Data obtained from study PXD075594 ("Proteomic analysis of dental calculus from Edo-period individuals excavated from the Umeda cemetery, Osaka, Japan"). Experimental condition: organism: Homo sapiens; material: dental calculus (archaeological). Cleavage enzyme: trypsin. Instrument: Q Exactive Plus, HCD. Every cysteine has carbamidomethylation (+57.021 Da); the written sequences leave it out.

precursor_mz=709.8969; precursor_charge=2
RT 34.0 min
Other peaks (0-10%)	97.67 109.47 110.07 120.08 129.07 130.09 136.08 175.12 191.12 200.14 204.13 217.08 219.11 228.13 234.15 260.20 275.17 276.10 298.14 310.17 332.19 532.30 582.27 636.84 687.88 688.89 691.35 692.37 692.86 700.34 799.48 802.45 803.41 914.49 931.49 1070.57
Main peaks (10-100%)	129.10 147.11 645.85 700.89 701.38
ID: FAIREGGRTVGAGK
Confidence: 0.99
Close rivals: none in contention
Modifications: none
Molecular formula: C61H103N21O18
Monoisotopic mass: 1417.7790 Da
Explained intensity: 45%
Backbone bonds with an ion: 8 of 13
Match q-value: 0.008
Matched peaks:
m/z 120.08: Imm-F
m/z 129.10: y1-H2O
m/z 130.09: y1-NH3
m/z 147.11: y1
m/z 191.12: a2
m/z 204.13: y2
m/z 219.11: b2
m/z 228.13: internal VGA
m/z 275.17: y3
m/z 332.19: b3
m/z 532.30: y6
m/z 636.84: b13²⁺
m/z 700.89: precursor-H2O²⁺
m/z 701.38: precursor-NH3²⁺
m/z 802.45: y9
m/z 931.49: y10
m/z 1070.57: b10-NH3